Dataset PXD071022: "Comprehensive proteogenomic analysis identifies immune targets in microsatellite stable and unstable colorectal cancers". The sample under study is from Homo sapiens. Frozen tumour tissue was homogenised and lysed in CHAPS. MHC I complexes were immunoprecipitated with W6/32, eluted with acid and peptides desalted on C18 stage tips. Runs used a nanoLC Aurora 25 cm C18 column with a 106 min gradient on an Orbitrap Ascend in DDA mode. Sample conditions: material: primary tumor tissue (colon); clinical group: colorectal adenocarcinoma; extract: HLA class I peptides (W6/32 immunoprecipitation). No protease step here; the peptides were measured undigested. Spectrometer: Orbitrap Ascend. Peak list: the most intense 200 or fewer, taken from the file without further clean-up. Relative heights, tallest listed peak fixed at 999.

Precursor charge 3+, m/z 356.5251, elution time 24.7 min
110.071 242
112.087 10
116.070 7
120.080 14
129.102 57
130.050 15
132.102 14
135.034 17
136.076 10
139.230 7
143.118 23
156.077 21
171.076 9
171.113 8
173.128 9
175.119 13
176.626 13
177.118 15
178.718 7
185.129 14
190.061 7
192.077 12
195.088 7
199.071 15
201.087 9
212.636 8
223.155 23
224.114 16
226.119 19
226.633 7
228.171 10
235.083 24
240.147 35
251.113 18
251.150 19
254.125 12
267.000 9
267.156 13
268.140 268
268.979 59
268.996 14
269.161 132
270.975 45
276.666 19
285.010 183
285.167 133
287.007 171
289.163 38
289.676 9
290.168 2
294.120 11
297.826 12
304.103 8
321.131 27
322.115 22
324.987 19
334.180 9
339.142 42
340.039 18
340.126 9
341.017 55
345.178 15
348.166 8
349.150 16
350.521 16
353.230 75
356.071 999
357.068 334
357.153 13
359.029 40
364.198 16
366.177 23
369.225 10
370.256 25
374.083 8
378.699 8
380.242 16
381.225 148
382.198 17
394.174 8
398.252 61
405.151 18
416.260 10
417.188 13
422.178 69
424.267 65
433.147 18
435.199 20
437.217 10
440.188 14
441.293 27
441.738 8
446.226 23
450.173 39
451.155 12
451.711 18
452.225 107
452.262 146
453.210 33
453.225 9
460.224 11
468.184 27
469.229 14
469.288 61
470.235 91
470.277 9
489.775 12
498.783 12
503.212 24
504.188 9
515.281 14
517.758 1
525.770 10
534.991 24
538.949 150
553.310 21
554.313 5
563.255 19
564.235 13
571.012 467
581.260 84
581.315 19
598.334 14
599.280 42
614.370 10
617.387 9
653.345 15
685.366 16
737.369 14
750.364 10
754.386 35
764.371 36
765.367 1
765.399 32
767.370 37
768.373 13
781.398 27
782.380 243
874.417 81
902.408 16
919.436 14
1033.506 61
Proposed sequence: QRIAESNHI - 0.99
Modified residues: none | Calculated mass: 1066.5520 Da | Precursor error: +1.4 ppm | Protein: Alpha-actinin-4 (ACTN4, O43707) | Taxon: Homo sapiens
Ion assignments: 110.071 -> H immonium | 112.087 -> R-17 immonium | 132.102 -> y1 | 185.129 -> int(IA) | 201.087 -> int(AE) | 226.633 -> b4-17^2 | 251.150 -> y2-18 | 267.156 -> b2-18 | 268.140 -> b2-17 | 269.161 -> y2 | 285.167 -> b2 | 321.131 -> int(SNH-18) | 334.180 -> b6-18^2 | 339.142 -> int(SNH) | 350.521 -> precursor-18^3 | 366.177 -> y3-17 | 370.256 -> a3 | 380.242 -> b3-18 | 381.225 -> b3-17 | 398.252 -> b3 | 441.293 -> a4 | 452.225 -> y4-18 | 452.262 -> b4-17 | 453.210 -> y4-17 | 453.225 -> y4-18 13C | 460.224 -> b8-17^2 | 468.184 -> int(ESNH) | 469.288 -> b4 | 470.235 -> y4 | 598.334 -> b5 | 599.280 -> y5 | 685.366 -> b6 | 781.398 -> b7-18 | 782.380 -> b7-17 | 919.436 -> b8-17